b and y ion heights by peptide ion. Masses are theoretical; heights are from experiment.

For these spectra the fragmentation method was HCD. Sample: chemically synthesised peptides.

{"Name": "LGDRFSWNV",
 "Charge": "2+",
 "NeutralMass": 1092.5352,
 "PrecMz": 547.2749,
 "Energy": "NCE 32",
 "peakList": [[118.086, 26, "y1"], [171.113, 14, "b2"], [232.129, 35, "y2"], [418.208, 17, "y3"], [431.714, 9, "b7²⁺"], [442.241, 19, "b4"], [488.735, 10, "b8²⁺"], [589.309, 13, "b5"], [676.341, 62, "b6"], [862.421, 100, "b7"], [923.437, 8, "y7"], [976.464, 70, "b8"], [980.458, 30, "y8"]]}

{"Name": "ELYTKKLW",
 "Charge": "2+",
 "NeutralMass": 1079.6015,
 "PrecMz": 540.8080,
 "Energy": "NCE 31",
 "peakList": [[205.097, 77, "y1"], [243.134, 55, "b2"], [318.181, 17, "y2"], [419.745, 79, "y6²⁺"], [446.276, 36, "y3"], [476.287, 47, "y7²⁺"], [574.371, 48, "y4"], [675.419, 67, "y5"], [763.435, 12, "b6"], [838.482, 100, "y6"], [876.519, 41, "b7"]]}

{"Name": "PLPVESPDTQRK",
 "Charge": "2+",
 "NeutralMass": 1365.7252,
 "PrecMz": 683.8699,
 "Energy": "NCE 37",
 "peakList": [[147.113, 3, "y1"], [211.144, 34, "b2"], [303.214, 4, "y2"], [308.197, 5, "b3"], [372.704, 10, "y6²⁺"], [416.220, 9, "y7²⁺"], [431.272, 4, "y3"], [480.741, 5, "y8²⁺"], [530.275, 6, "y9²⁺"], [532.320, 52, "y4"], [578.801, 26, "y10²⁺"], [635.344, 1, "y11²⁺"], [647.347, 6, "y5"], [744.400, 62, "y6"], [831.432, 74, "y7"], [960.474, 100, "y8"], [1059.543, 35, "y9"], [1156.596, 67, "y10"], [1269.680, 1, "y11"]]}